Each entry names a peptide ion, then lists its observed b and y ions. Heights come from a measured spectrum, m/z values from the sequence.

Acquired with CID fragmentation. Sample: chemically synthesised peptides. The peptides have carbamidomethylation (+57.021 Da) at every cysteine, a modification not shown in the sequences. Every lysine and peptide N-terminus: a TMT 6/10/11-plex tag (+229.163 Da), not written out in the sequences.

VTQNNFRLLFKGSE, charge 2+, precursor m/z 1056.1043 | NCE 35
329.239   0.06 = b1
430.286   0.04 = b2
511.808   0.17 = y7²⁺
558.345   0.08 = b3
601.846   0.02 = b8²⁺
649.372   0.21 = y4
658.388   0.04 = b9²⁺
672.388   0.06 = b4
731.922   0.04 = b10²⁺
777.435   0.06 = y11²⁺
786.431   0.10 = b5
796.440   0.31 = y5
841.465   0.04 = y12²⁺
891.989   0.19 = y13²⁺
909.524   0.98 = y6
910.551   1.00 = b11²⁺
933.499   0.08 = b6
939.062   0.40 = b12²⁺
982.578   0.65 = b13²⁺
1022.608   0.23 = y7
1089.600   0.10 = b7
1178.709   0.08 = y8
1202.684   0.08 = b8
1315.768   0.15 = b9
1325.778   0.12 = y9
1439.821   0.08 = y10
1462.837   0.17 = b10
1553.864   0.12 = y11
1681.922   0.04 = y12
1782.970   0.19 = y13

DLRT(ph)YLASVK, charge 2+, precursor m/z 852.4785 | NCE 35
345.197   0.14 = b1
376.276   0.29 = y1
458.281   0.02 = b2
475.344   0.08 = y2
562.376   0.15 = y3
571.794   0.08 = b7²⁺
614.382   0.05 = b3
615.310   0.06 = b8²⁺
623.842   0.02 = y8²⁺
633.413   0.19 = y4
664.844   0.12 = b9²⁺
680.384   1.00 = y9²⁺
746.497   0.14 = y5
795.396   0.26 = b4
909.561   0.35 = y6
1071.544   0.11 = b6
1090.575   0.05 = y7
1142.581   0.09 = b7
1229.613   0.03 = b8
1246.676   0.01 = y8
1328.681   0.09 = b9
1359.760   0.22 = y9

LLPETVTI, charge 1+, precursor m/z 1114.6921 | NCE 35
343.254   0.09 = b1
456.338   0.43 = b2
553.391   0.02 = b3
659.361   0.10 = y6
682.434   0.19 = b4
772.445   0.10 = y7
783.481   0.33 = b5
882.550   0.71 = b6
983.597   1.00 = b7

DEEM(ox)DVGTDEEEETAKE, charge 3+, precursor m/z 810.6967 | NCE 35
505.318   0.84 = y2
576.355   0.36 = y3
603.282   0.04 = b3
677.403   0.32 = y4
733.838   0.12 = y11²⁺
750.318   0.24 = b4
783.373   0.16 = y12²⁺
865.345   0.12 = b5
914.404   0.04 = y14²⁺
935.488   0.08 = y6
964.413   1.00 = b6
1021.435   0.08 = b7
1122.482   0.12 = b8
1237.509   0.08 = b9
1366.552   0.08 = b10
1495.594   0.08 = b11